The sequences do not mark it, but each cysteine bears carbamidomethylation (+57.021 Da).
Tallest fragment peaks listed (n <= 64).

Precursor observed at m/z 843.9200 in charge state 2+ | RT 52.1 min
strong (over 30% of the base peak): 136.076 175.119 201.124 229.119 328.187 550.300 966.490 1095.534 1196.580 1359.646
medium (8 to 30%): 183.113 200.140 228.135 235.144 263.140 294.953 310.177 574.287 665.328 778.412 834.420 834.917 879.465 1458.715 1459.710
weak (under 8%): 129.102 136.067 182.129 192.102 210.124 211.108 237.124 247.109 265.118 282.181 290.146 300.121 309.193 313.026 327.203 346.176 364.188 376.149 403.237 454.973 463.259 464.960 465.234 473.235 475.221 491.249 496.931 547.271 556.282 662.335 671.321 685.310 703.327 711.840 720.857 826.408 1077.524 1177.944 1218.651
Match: QVVYTESTIDFLDR with an M+1 precursor
Probability: 45%
Alternatives: Q(+0.98)VVYTESTIDFLDR - 45%
Deamidation and a 13C precursor both add about 1 Da.
Source protein: Cerebral cavernous malformations 2 protein (CCM2, Q9BSQ5)
Protein positions: 218-231
Labelled peaks under the best match:
175.119: y1
290.146: y2
550.300: y4
665.328: y5
778.412: y6
879.465: y7
966.490: y8
1095.534: y9
1196.580: y10
1359.646: y11
1458.715: y12
228.135: b2
327.203: b3
1077.524: y9-H2O
671.321: y11-H2O^2
720.857: y12-H2O^2
210.124: b2-H2O
211.108: b2-NH3
309.193: b3-H2O
310.177: b3-NH3
574.287: b5-NH3
703.327: b6-NH3
200.140: a2
834.420: precursor-H2O^2
834.917: precursor-NH3^2
201.124: ID-CO internal
229.119: ID internal
235.144: VY-CO internal
237.124: YT-CO internal
247.109: YT-H2O internal
263.140: VY internal
265.118: YT internal
346.176: VYT-H2O internal
364.188: VYT internal
463.259: VVYT internal
136.076: imm. Y
1459.710: y12+i

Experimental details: Taxonomy: Homo sapiens. Fragmentation method: HCD.